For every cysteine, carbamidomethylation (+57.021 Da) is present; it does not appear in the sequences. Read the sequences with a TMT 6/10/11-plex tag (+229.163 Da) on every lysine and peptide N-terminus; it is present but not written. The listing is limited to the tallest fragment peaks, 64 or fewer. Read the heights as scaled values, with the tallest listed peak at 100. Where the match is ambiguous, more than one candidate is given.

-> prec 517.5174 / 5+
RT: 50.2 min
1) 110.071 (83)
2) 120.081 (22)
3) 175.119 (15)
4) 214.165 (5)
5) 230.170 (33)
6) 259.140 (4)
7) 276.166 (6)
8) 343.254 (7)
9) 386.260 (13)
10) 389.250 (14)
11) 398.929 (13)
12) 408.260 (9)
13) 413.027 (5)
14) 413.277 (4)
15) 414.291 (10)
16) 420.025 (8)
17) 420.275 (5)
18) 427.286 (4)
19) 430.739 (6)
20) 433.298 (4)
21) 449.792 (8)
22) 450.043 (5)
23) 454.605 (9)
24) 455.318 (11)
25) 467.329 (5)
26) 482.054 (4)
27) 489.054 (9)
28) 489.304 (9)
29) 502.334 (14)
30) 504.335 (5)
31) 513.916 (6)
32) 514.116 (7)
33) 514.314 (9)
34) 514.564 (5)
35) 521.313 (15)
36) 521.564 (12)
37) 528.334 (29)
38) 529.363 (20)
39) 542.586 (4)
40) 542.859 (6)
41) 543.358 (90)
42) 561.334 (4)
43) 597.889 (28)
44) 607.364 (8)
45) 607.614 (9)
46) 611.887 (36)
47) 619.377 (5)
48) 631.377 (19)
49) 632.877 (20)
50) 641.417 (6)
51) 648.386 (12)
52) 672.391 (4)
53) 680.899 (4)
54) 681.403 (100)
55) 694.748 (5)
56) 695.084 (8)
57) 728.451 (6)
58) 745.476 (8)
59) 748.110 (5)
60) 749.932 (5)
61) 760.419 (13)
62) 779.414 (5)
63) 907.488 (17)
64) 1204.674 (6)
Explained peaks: y1+ = 175.12 | y2+ = 276.17 | y3+ = 389.25 | y4+ = 502.33 | y5+ = 631.38 | y6+ = 760.42 | y7+ = 907.49 | y8++ = 632.88 | y9++ = 681.40 | y9+++ = 454.61 | y10++ = 749.93 | y11+++ = 619.38 | y12+++ = 648.39 | b1+ = 343.25 | b2+ = 414.29 | b3+ = 528.33 | b4+ = 641.42 | b5+ = 728.45 | b6++ = 543.36 | b7++ = 611.89 | b7+++ = 408.26 | b12+++ = 694.75 | y2-NH3+ = 259.14 | y9-H2O++ = 672.39 | p-H2O^5 = 513.92 | p-NH3^5 = 514.12 | internal PK = 455.32 | imm. H = 110.07 | imm. F = 120.08 | cleaved tag = 230.17 | p-NH3^5 isotope = 514.31 | b12+++ isotope = 695.08
Candidate sequences: {"LANLSKHPKFEEILTR": "99%"}
Calculated monoisotopic mass: 2582.5517 Da
Matched intensity: 71%
Bonds covered: 15 of 15
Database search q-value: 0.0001
Protein's organism: Mus musculus
Measured neutral mass: 2582.551 Da
Residues whose order the peaks leave open: none

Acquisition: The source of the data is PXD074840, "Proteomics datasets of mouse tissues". Organism: Mus musculus. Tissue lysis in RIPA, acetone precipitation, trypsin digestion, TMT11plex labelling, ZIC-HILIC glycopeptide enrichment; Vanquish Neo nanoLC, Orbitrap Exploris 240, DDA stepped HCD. Sample details: strain: C57BL/6N; sex: male and female mixed in TMT set. The proteins had been digested by trypsin. Mass spectrometer: Orbitrap Exploris 240. Fragmentation method: HCD.